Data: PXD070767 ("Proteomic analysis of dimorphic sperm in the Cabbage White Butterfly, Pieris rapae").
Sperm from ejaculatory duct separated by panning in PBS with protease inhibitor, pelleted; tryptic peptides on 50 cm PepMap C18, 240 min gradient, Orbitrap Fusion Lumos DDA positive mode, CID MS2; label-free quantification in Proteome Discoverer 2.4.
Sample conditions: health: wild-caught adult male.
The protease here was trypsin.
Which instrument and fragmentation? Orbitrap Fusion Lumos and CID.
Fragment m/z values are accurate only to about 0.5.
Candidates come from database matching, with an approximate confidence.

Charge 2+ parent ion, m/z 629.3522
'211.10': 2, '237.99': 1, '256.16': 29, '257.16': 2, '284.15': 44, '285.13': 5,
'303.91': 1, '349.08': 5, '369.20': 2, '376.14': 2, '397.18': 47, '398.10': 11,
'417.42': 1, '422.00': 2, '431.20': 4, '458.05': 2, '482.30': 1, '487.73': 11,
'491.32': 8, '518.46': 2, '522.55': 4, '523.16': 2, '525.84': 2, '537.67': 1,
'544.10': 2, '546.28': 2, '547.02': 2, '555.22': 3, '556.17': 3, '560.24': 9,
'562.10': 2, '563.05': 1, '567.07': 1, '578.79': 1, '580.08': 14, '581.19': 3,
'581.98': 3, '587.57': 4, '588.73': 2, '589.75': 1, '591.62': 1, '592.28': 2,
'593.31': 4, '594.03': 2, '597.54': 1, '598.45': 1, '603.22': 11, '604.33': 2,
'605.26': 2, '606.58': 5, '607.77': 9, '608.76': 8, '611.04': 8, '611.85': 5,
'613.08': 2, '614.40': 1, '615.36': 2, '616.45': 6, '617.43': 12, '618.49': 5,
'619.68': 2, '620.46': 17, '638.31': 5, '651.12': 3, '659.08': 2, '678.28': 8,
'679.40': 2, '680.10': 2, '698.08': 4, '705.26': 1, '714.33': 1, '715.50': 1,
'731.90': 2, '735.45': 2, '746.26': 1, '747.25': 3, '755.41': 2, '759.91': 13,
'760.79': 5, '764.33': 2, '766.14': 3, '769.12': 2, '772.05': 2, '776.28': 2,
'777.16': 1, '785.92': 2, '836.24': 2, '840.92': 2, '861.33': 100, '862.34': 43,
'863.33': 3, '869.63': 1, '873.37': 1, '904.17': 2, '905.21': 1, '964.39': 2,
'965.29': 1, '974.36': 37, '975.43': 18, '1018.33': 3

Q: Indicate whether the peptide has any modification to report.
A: Yes. Modification(s): carbamidomethylation on the N-terminus and carbamidomethylation on C10.

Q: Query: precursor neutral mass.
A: Neutral mass = 2 × (m/z − 1.00728) = 1256.690 Da.

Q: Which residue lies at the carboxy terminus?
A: Arginine, R.

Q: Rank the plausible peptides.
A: (+57.02)-ILLPIAGTSC(+57.02)R, probability 85%

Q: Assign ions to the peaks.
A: [(256.16, "a2+"), (284.15, "b2+"), (397.18, "b3+"), (398.10, "b3+ iso1"), (431.20, "y8++"), (487.73, "y9++"), (523.16, "y4+"), (580.08, "y5+"), (581.19, "y5+ iso1"), (620.46, "parent-H2O++"), (651.12, "y6+"), (678.28, "b6+"), (679.40, "b6+ iso1"), (735.45, "b7+"), (747.25, "y7-NH3+"), (861.33, "y8+"), (862.34, "y8+ iso1"), (974.36, "y9+"), (975.43, "y9+ iso1")]

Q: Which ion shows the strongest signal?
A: You are looking at y8+ at m/z 861.33, which corresponds to the last 8 residues (PIAGTSCR), charge 1+.

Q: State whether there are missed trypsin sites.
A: It has none.

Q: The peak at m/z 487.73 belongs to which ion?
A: m/z 487.73, ion y9++, the last 9 residues (LPIAGTSCR), charge 2+.

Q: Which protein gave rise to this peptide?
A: Uncharacterized protein (PIBRA_LOCUS14143, A0A9P0U3F0, Pieris brassicae), residues 130 to 140; the same sequence is also encoded elsewhere (other genes: 1).